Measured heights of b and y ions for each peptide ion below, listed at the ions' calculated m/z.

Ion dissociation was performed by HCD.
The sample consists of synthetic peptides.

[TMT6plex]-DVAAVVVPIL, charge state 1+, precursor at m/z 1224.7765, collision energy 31
- m/z: 883.5450 h: 50 id: b7
- m/z: 784.4766 h: 100 id: b6
- m/z: 685.4082 h: 83 id: b5
- m/z: 586.3398 h: 54 id: b4
- m/z: 515.3027 h: 19 id: b3
- m/z: 444.2656 h: 11 id: b2
- m/z: 441.3072 h: 1 id: y4
- m/z: 345.1971 h: 8 id: b1
- m/z: 342.2387 h: 4 id: y3

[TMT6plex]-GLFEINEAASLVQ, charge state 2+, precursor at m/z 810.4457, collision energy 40
- m/z: 1261.6626 h: 3 id: b10
- m/z: 1174.6306 h: 6 id: b9
- m/z: 1103.5934 h: 8 id: b8
- m/z: 1032.5563 h: 23 id: b7
- m/z: 903.5137 h: 28 id: b6
- m/z: 789.4708 h: 50 id: b5
- m/z: 676.3867 h: 100 id: b4
- m/z: 547.3442 h: 20 id: b3
- m/z: 400.2757 h: 15 id: b2
- m/z: 287.1917 h: 3 id: b1
- m/z: 246.1448 h: 15 id: y2
- m/z: 147.0764 h: 32 id: y1

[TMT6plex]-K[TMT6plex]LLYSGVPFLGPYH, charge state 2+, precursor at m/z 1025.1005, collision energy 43
- m/z: 1219.7815 h: 10 id: b7
- m/z: 1120.7130 h: 21 id: b6
- m/z: 1063.6915 h: 10 id: b5
- m/z: 976.6595 h: 11 id: b4
- m/z: 830.4196 h: 3 id: y7
- m/z: 813.5963 h: 25 id: b3
- m/z: 700.5121 h: 25 id: b2
- m/z: 610.3943 h: 13 id: b7^2+
- m/z: 587.4281 h: 41 id: b1
- m/z: 586.2984 h: 4 id: y5
- m/z: 473.2143 h: 17 id: y4
- m/z: 416.1928 h: 13 id: y3
- m/z: 319.1401 h: 14 id: y2
- m/z: 156.0768 h: 100 id: y1

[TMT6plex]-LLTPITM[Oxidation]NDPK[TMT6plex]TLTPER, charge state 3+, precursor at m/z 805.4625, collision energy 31
- m/z: 1244.6758 h: 19 id: b9
- m/z: 1170.7043 h: 5 id: y8
- m/z: 1129.6488 h: 9 id: b8
- m/z: 1120.6343 h: 5 id: b16^2+
- m/z: 1036.5667 h: 3 id: y16^2+
- m/z: 1015.6059 h: 2 id: b7
- m/z: 1007.5865 h: 3 id: b14^2+
- m/z: 980.0245 h: 3 id: y15^2+
- m/z: 957.0627 h: 2 id: b13^2+
- m/z: 929.5007 h: 5 id: y14^2+
- m/z: 868.5705 h: 2 id: b6
- m/z: 767.5228 h: 3 id: b5
- m/z: 585.8558 h: 100 id: y8^2+
- m/z: 557.3860 h: 11 id: b3
- m/z: 502.2620 h: 2 id: y4
- m/z: 456.3383 h: 6 id: b2
- m/z: 401.2143 h: 3 id: y3
- m/z: 343.2543 h: 8 id: b1
- m/z: 175.1190 h: 8 id: y1

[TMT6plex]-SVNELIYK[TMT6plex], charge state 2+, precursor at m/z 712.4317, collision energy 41
- m/z: 1107.6611 h: 5 id: y7
- m/z: 1048.5876 h: 8 id: b7
- m/z: 1008.5927 h: 12 id: y6
- m/z: 894.5498 h: 8 id: y5
- m/z: 885.5243 h: 39 id: b6
- m/z: 772.4402 h: 80 id: b5
- m/z: 765.5072 h: 19 id: y4
- m/z: 659.3562 h: 100 id: b4
- m/z: 652.4232 h: 35 id: y3
- m/z: 539.3391 h: 73 id: y2
- m/z: 530.3136 h: 28 id: b3
- m/z: 416.2707 h: 27 id: b2
- m/z: 376.2757 h: 58 id: y1
- m/z: 317.2022 h: 61 id: b1

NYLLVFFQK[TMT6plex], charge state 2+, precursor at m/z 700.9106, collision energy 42
- m/z: 1010.6236 h: 7 id: y6
- m/z: 897.5396 h: 18 id: y5
- m/z: 798.4711 h: 43 id: y4
- m/z: 651.4027 h: 38 id: y3
- m/z: 504.3343 h: 40 id: y2
- m/z: 391.1976 h: 100 id: b3
- m/z: 376.2757 h: 56 id: y1
- m/z: 278.1135 h: 61 id: b2

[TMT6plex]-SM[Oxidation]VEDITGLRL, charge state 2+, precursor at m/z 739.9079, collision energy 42
- m/z: 1078.5288 h: 3 id: b8
- m/z: 1021.5073 h: 1 id: b7
- m/z: 1015.5782 h: 16 id: y9
- m/z: 920.4597 h: 3 id: b6
- m/z: 916.5098 h: 11 id: y8
- m/z: 807.3756 h: 23 id: b5
- m/z: 787.4672 h: 19 id: y7
- m/z: 692.3486 h: 5 id: b4
- m/z: 672.4403 h: 100 id: y6
- m/z: 563.3060 h: 6 id: b3
- m/z: 559.3562 h: 58 id: y5
- m/z: 464.2376 h: 9 id: b2
- m/z: 458.3085 h: 24 id: y4
- m/z: 401.2871 h: 5 id: y3
- m/z: 317.2022 h: 44 id: b1
- m/z: 288.2030 h: 15 id: y2
- m/z: 132.1019 h: 1 id: y1

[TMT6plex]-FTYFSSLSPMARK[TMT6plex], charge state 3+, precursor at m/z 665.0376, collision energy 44
- m/z: 1515.8191 h: 4 id: y11
- m/z: 1352.7557 h: 14 id: y10
- m/z: 1259.6510 h: 5 id: b9
- m/z: 1205.6874 h: 14 id: y9
- m/z: 1162.5981 h: 4 id: b8
- m/z: 1118.6553 h: 11 id: y8
- m/z: 1031.6233 h: 5 id: y7
- m/z: 962.4821 h: 18 id: b6
- m/z: 918.5392 h: 19 id: y6
- m/z: 875.4501 h: 21 id: b5
- m/z: 831.5072 h: 19 id: y5
- m/z: 788.4180 h: 30 id: b4
- m/z: 758.4132 h: 3 id: y11^2+
- m/z: 641.3496 h: 60 id: b3
- m/z: 478.2863 h: 52 id: b2
- m/z: 459.7733 h: 4 id: y6^2+
- m/z: 416.2572 h: 5 id: y5^2+
- m/z: 377.2386 h: 42 id: b1
- m/z: 376.2757 h: 100 id: y1
- m/z: 302.2106 h: 5 id: y3^2+

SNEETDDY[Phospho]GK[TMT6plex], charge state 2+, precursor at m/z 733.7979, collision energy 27
- m/z: 1136.4711 h: 16 id: y7
- m/z: 1007.4284 h: 100 id: y6
- m/z: 906.3807 h: 77 id: y5
- m/z: 791.3538 h: 40 id: y4
- m/z: 676.3268 h: 43 id: y3
- m/z: 633.2604 h: 38 id: y8^2+
- m/z: 568.7391 h: 16 id: y7^2+
- m/z: 561.2151 h: 14 id: b5
- m/z: 504.2179 h: 25 id: y6^2+
- m/z: 460.1674 h: 35 id: b4
- m/z: 433.2972 h: 68 id: y2
- m/z: 376.2757 h: 21 id: y1
- m/z: 331.1248 h: 44 id: b3
- m/z: 202.0822 h: 35 id: b2

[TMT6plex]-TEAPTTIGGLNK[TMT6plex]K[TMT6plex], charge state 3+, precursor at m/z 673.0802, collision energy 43
- m/z: 1187.7876 h: 4 id: y7
- m/z: 1074.7035 h: 19 id: y6
- m/z: 1057.5728 h: 3 id: b9
- m/z: 1000.5513 h: 2 id: b8
- m/z: 943.5298 h: 5 id: b7
- m/z: 847.5765 h: 9 id: y3
- m/z: 830.4457 h: 12 id: b6
- m/z: 743.9715 h: 12 id: y10^2+
- m/z: 733.5336 h: 6 id: y2
- m/z: 729.3980 h: 12 id: b5
- m/z: 695.4451 h: 4 id: y9^2+
- m/z: 644.9213 h: 3 id: y8^2+
- m/z: 628.3503 h: 5 id: b4
- m/z: 594.3975 h: 8 id: y7^2+
- m/z: 537.8554 h: 12 id: y6^2+
- m/z: 531.2976 h: 67 id: b3
- m/z: 509.3447 h: 4 id: y5^2+
- m/z: 460.2605 h: 100 id: b2
- m/z: 424.2919 h: 4 id: y3^2+
- m/z: 376.2757 h: 34 id: y1
- m/z: 331.2179 h: 38 id: b1

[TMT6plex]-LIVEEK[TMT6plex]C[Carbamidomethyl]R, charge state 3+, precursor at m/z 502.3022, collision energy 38
- m/z: 1049.5610 h: 9 id: y6
- m/z: 950.4927 h: 9 id: y5
- m/z: 813.4919 h: 11 id: b5
- m/z: 684.4493 h: 45 id: b4
- m/z: 585.8785 h: 55 id: b6^2+
- m/z: 581.8262 h: 66 id: y7^2+
- m/z: 555.4067 h: 55 id: b3
- m/z: 525.2842 h: 30 id: y6^2+
- m/z: 475.7500 h: 16 id: y5^2+
- m/z: 456.3383 h: 100 id: b2
- m/z: 411.2287 h: 55 id: y4^2+
- m/z: 346.7074 h: 48 id: y3^2+
- m/z: 343.2543 h: 73 id: b1
- m/z: 335.1496 h: 14 id: y2
- m/z: 175.1190 h: 59 id: y1

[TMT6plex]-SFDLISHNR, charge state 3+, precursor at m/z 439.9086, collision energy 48
- m/z: 692.3817 h: 3 id: b4
- m/z: 626.3369 h: 3 id: y5
- m/z: 579.2976 h: 100 id: b3
- m/z: 513.2528 h: 24 id: y4
- m/z: 464.2707 h: 21 id: b2
- m/z: 426.2208 h: 8 id: y3
- m/z: 317.2022 h: 37 id: b1
- m/z: 289.1619 h: 15 id: y2
- m/z: 213.6140 h: 9 id: y3^2+
- m/z: 175.1190 h: 25 id: y1